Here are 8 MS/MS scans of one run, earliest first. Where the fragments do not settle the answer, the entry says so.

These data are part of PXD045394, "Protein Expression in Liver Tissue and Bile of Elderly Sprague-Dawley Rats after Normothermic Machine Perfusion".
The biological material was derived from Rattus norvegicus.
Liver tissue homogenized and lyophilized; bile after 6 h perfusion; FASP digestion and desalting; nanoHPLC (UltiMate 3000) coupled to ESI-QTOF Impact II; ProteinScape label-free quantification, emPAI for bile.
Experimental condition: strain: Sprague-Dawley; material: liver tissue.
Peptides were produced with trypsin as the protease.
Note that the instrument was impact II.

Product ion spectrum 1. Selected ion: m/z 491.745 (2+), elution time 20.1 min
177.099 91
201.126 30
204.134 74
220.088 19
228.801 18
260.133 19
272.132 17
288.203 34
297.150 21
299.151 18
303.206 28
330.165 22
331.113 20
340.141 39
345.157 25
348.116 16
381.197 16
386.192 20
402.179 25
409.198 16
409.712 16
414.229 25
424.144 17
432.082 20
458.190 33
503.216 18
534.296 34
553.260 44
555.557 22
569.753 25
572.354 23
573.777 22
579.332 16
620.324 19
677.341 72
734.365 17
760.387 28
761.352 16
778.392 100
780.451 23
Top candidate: GFTGSTEVGK
Probability correct: 99%
Mods: none; Chemical formula: C42H67N11O16; Cleavages seen: 4 of 9; Cleavage: one end was not made by the enzyme; Order taken from the database: G1-F2, S5-V8, G9-K10
Ion assignments: a2 177.099; y2 204.134; int. TEV 330.165; b4-H2O 345.157; y4-H2O 414.229; y6 620.324; y7 677.341; y8-H2O 760.387; b8-H2O 761.352; y8 778.392

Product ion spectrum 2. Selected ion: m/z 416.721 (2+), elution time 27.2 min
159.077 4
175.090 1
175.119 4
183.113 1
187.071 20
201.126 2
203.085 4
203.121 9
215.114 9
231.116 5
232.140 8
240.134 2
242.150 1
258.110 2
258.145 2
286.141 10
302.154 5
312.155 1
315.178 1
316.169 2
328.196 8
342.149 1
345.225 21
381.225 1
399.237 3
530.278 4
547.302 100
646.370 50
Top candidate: GEVMAIGR
Probability correct: 99%
Mods: none; Chemical formula: C34H61N11O11S; Cleavages seen: 5 of 7; Species: Rattus norvegicus; Cleavage: one end was not made by the enzyme; Order taken from the database: G1-E2, M4-A5
Ion assignments: a2 159.077; int. MA-CO 175.090; y1 175.119; b2 187.071; int. MA 203.085; int. VM-CO 203.121; y2-NH3 215.114; int. VM 231.116; y2 232.140; int. AIG 242.150; a3 258.145; b3 286.141; int. VMA 302.154; y6-NH3^2 315.178; int. MAI 316.169; y3-NH3 328.196; y3 345.225; y4-NH3 399.237; y5-NH3 530.278; y5 547.302; y6 646.370

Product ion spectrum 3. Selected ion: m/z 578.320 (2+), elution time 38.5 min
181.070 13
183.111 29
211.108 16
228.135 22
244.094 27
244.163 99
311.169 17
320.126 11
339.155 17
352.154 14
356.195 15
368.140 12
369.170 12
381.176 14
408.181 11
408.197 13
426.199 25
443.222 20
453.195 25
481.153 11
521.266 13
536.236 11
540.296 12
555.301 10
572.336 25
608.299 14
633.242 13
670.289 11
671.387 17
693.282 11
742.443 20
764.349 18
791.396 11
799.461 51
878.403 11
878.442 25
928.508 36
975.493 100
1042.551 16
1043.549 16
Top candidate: LNEGGLQSIPK
Probability correct: 99%
Mods: none; Chemical formula: C50H86N14O17; Cleavages seen: 6 of 10; Species: Rattus norvegicus; Cleavage: one end was not made by the enzyme; Order taken from the database: G5-L6, Q7-I9, P10-K11
Ion assignments: b2-NH3 211.108; b2 228.135; y2 244.163; int. GGLQ 356.195; y5 572.336; y7 742.443; y8 799.461; y9 928.508; y10 1042.551; y10 iso1 1043.549

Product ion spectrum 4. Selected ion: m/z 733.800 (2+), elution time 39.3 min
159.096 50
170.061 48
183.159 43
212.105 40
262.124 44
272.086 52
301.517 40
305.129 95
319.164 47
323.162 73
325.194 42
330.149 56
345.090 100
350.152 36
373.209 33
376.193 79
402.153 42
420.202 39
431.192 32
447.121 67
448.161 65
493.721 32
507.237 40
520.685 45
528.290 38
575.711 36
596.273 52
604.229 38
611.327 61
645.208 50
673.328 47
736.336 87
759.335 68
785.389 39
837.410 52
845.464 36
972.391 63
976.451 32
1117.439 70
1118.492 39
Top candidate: WYDNEYGYSNR
Probability correct: 75%
Ion assignments: b2 350.152; y3 376.193; y5 596.273; y6 759.335; y9 1117.439

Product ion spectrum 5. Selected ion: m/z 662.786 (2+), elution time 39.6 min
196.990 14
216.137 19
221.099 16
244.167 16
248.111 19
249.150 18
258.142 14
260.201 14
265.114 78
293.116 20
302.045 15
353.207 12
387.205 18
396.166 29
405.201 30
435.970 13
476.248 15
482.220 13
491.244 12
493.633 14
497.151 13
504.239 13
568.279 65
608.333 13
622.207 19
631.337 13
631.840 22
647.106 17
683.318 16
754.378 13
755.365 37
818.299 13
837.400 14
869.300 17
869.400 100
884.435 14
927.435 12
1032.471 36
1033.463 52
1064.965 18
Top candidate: EYYDSVYTER
Probability correct: 80%
Ion assignments: b2 293.116; y3-H2O 387.205; y4 568.279; y6 754.378; y7 869.400; y8 1032.471

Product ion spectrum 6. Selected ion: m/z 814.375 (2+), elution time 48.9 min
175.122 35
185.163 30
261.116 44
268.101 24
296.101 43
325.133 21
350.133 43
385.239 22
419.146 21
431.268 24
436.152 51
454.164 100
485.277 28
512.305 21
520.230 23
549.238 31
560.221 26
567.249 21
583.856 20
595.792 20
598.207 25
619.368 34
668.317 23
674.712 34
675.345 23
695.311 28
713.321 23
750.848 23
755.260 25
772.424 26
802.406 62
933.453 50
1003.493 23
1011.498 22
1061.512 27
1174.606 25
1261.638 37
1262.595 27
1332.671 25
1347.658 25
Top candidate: [Carbamyl]-DHASIQMNVAEVDR
Probability correct: 85%
Mods: carbamylation on the N-terminus; Chemical formula: C65H106N22O25S; Cleavages seen: 8 of 13; Order taken from the database: D1-H2, N8-V9, A10-D13
Ion assignments: y1 175.122; a2 268.101; b2 296.101; b4-H2O 436.152; b4 454.164; b9^2 520.230; b5-H2O 549.238; b5 567.249; b6 695.311; y7 802.406; y8 933.453; y9 1061.512; y10 1174.606; y11 1261.638; y12 1332.671

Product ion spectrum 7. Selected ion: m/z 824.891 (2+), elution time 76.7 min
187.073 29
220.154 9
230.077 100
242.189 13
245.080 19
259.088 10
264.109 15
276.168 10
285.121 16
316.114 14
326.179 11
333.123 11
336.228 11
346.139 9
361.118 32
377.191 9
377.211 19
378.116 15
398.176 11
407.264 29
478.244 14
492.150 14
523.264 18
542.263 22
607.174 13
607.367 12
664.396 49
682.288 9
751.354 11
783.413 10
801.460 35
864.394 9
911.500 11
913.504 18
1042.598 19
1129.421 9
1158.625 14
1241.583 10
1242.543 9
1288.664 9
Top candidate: [Carbamyl]-GEMMDLQHGSLFLK
Probability correct: 90%
Mods: carbamylation on the N-terminus; Chemical formula: C71H113N19O22S2; Cleavages seen: 9 of 13; Order taken from the database: G1-E2, L6-Q7, F12-K14
Ion assignments: b2 230.077; a3 333.123; b3 361.118; int. MMD 378.116; y3 407.264; b4 492.150; b5 607.174; y5 607.367; y6 664.396; y7 801.460; y8-H2O 911.500; y9 1042.598; b10 1129.421; b11 1242.543; y11 1288.664

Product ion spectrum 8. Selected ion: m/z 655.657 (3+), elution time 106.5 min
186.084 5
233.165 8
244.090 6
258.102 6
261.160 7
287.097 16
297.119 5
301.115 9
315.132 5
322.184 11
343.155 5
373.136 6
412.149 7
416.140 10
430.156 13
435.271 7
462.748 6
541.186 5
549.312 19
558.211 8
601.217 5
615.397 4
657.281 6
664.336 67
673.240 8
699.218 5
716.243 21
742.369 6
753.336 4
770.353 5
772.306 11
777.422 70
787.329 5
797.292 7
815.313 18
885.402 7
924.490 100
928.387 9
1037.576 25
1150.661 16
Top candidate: [Carbamyl]-DQEGQDVLLFIDNIFR
Probability correct: 40%
Ion assignments: int. LF-CO 233.165; int. QD 244.090; int. LF 261.160; b2 287.097; int. GQD 301.115; y2 322.184; b3 416.140; int. EGQD 430.156; y3 435.271; y7^2 462.748; y4 549.312; b5 601.217; y5 664.336; b6-NH3 699.218; b6 716.243; y6 777.422; b7-H2O 797.292; b7 815.313; y7 924.490; b8 928.387; y8 1037.576; y9 1150.661